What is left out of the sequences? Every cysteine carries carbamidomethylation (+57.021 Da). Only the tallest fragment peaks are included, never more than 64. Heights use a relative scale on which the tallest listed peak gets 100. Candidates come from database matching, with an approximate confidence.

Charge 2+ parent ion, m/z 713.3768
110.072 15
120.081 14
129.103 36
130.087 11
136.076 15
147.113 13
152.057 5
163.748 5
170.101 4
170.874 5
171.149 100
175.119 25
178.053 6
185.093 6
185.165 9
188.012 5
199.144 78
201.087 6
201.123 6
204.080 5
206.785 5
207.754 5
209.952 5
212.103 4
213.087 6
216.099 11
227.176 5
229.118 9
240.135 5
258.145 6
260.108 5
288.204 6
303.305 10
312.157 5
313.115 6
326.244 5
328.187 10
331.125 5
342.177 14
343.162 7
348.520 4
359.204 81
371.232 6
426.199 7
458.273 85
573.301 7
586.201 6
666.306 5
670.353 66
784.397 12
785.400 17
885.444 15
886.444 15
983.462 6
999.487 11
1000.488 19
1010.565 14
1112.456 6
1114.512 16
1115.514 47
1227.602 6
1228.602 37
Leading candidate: VVIDNTNPDVPSR, highly likely
Modified residues: none
Monoisotopic mass: 1424.7260 Da
Precursor mass error: +9.2 ppm
Bond coverage: 10 of 12
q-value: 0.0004
Source protein: Bifunctional polynucleotide phosphatase/kinase (Pnkp, Q9JLV6)
Location: 418-430
Species: Mus musculus
Precursor neutral mass: 1424.739 Da
Order taken from the database: P11-S12
Peak annotations:
171.149	a2
175.119	y1
185.093	int PS
199.144	b2
201.123	int ID-CO
212.103	int NP
213.087	int PD
216.099	int NT
229.118	int ID
312.157	int PDV
313.115	int DNT-H2O
328.187	int VID
331.125	int DNT
342.177	y3-NH3
343.162	int IDN
359.204	y3
426.199	int NPDV
458.273	y4
573.301	y5
670.353	y6
784.397	y7
885.444	y8
886.444	y8 M+1
999.487	y9
1114.512	y10
1227.602	y11

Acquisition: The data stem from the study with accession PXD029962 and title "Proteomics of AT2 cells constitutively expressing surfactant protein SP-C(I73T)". Material from Mus musculus was analysed. The sample: strain: C57BL/6J; material: isolated lung alveolar type 2 cells; genotype: Sftpc I73T knock-in (I73T/CreERT). For digestion, trypsin was used. The instrument was Q Exactive HF, and the fragmentation method was HCD.